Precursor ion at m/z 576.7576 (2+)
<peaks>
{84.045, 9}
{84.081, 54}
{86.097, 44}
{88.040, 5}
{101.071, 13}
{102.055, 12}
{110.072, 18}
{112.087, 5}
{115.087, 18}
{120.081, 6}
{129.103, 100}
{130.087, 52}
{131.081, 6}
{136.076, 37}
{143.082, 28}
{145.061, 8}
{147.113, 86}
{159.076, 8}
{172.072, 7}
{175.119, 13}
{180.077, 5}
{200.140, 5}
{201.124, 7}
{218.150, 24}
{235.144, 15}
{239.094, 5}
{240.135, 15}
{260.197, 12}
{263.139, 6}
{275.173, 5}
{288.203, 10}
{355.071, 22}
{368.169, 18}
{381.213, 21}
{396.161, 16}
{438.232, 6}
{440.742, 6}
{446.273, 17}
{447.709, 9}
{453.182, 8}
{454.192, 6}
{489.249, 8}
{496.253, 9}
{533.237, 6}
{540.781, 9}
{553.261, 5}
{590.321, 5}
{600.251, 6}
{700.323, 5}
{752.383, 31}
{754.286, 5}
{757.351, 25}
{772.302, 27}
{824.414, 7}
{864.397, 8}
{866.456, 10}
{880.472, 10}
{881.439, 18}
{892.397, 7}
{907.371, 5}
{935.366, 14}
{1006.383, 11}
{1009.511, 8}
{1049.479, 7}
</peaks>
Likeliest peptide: SGGGHGFGDYAK (prob. 99%)
PTMs: none | Theoretical neutral mass: 1151.4996 Da | Error: +0.9 ppm | Intensity explained: 57% | Bonds covered: 9 of 11 | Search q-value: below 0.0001 | Precursor neutral mass: 1151.501 Da
Peak labels:
84.081 → imm. K-NH3
88.040 → imm. D
110.072 → imm. H
120.081 → imm. F
129.103 → y1-H2O
130.087 → y1-NH3
136.076 → imm. Y
145.061 → b2
147.113 → y1
172.072 → int GGG
200.140 → y2-H2O
201.124 → y2-NH3
218.150 → y2
368.169 → a5
381.213 → y3
396.161 → b5
447.709 → y8(2+)
453.182 → b6
533.237 → y11(2+)
553.261 → y5
600.251 → b7
700.323 → y6
754.286 → b9-H2O
757.351 → y7
772.302 → b9
907.371 → a10
935.366 → b10

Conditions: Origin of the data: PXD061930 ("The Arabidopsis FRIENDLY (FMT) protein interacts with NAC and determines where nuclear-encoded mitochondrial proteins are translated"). Derived from Arabidopsis thaliana. Recorded for this sample: material: seedlings; time: 8 days growth, 6 h biotin labelling; medium: liquid medium; extract: streptavidin-purified biotinylated proteins, on-bead trypsin digest. Cleavage enzyme: trypsin. These spectra were measured on Q Exactive Plus.